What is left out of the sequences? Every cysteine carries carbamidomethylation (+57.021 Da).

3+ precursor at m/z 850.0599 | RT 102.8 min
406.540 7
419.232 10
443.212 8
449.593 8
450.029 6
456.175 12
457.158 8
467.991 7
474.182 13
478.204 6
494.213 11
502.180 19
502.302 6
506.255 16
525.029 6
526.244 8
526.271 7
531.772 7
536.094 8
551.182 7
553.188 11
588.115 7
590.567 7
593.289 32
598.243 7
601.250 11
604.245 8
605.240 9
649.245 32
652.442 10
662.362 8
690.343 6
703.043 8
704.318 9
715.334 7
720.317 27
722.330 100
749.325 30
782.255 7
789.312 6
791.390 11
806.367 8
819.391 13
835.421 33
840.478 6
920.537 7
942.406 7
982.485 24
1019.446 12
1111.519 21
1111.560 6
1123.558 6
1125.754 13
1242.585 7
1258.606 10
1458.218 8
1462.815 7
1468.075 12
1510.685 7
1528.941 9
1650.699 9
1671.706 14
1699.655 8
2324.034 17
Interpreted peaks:
| m/z | ion |
|---|---|
| 419.232 | y4 |
| 506.255 | y5 |
| 593.289 | y6 |
| 722.330 | y7 |
| 835.421 | y8 |
| 982.485 | y9 |
| 1111.519 | y10 |
| 1258.606 | y11 |
| 502.180 | b5 |
| 649.245 | b6 |
| 704.318 | y7-H2O |
| 474.182 | a5 |
Candidate: GDDDVFVSVENIFEFLESSSNAK
Probability: 90%
Mods: none
Elemental formula: C112H166N26O42
Error: -2.9 ppm
Explained intensity: 40%
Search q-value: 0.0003
Protein match: Hexosyltransferase (b3gnt7, A0A8D0AYR9)
Measured neutral mass: 2547.158 Da

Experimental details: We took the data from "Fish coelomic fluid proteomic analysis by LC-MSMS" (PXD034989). Peptides were produced with trypsin as the protease. These spectra were measured on timsTOF Pro.